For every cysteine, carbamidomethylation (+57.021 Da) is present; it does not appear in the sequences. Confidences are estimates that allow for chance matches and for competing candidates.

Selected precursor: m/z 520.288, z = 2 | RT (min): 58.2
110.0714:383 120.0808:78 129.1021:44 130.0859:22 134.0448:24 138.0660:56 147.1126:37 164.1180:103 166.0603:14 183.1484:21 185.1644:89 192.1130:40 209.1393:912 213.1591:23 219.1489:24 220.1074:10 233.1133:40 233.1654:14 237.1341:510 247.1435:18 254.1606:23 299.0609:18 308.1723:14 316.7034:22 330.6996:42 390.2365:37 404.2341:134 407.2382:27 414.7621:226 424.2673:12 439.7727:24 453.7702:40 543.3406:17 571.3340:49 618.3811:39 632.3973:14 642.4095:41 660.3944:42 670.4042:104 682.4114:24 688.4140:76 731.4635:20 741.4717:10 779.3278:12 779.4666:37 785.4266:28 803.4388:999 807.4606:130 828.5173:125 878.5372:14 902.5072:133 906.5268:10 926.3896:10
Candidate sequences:
- HVPRAVFVD (95%)
Modifications: none | Chemical formula: C48H74N14O12 | Bond coverage: 5 of 8 | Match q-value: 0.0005 | Neutral mass: 1038.561 Da | Order taken from the database: P3-V6
Labelled peaks:
- y1, 134.04
- y2, 233.11
- y7, 803.44
- y8, 902.51
- b2, 237.13
- b6, 660.39
- b6^2, 330.70
- b7, 807.46
- b7^2, 404.23
- b8, 906.53
- b8^2, 453.77
- y7-H2O, 785.43
- a2, 209.14
- a6, 632.40
- a7, 779.47
- a8, 878.54
- internal VF-CO, 219.15
- internal VF, 247.14
- internal PR, 254.16
- internal VPRA, 424.27
- internal PRAVF, 571.33
- internal PRAVFV, 670.40
- imm H, 110.07
- imm F, 120.08

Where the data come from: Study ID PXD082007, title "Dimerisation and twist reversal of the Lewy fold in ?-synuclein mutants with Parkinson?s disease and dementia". Sample: Homo sapiens. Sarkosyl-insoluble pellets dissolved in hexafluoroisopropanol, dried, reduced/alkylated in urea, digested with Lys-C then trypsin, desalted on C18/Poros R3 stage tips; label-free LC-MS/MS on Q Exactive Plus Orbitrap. The sample: material: brain; extract: sarkosyl-insoluble fraction; clinical group: Parkinson's disease; method: label-free LC-MS/MS, Q Exactive Plus. The peptides come from proteins digested with trypsin. Peptide fragmentation: HCD.